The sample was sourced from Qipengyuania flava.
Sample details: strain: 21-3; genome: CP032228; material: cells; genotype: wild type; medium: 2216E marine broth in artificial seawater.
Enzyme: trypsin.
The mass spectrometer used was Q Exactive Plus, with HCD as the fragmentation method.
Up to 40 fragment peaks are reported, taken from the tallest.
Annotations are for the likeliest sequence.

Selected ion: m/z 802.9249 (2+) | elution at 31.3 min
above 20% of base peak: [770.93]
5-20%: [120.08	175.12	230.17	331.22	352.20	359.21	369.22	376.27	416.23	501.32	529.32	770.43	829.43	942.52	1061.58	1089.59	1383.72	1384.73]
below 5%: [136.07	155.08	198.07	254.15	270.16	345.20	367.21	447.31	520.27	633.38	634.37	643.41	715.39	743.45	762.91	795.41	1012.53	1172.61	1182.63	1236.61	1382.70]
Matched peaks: 120.08 is imm(F) | 175.12 is y1 | 230.17 is intact tag | 331.22 is a1 | 352.20 is y3-NH3 | 359.21 is b1 | 369.22 is y3 | 416.23 is b2 | 501.32 is a3 | 529.32 is b3 | 715.39 is b4 | 770.93 is precursor-CH4SO^2+ | 829.43 is b5 | 942.52 is b6 | 1012.53 is y8-CH4SO | 1089.59 is b7 | 1182.63 is y10-CH4SO
Call: (tmt)-EGIWNLFM(ox)PPR (0.99)
Chemical formula: C72[13C]4H114N17[15N]O18S | Bonds covered: 9 of 10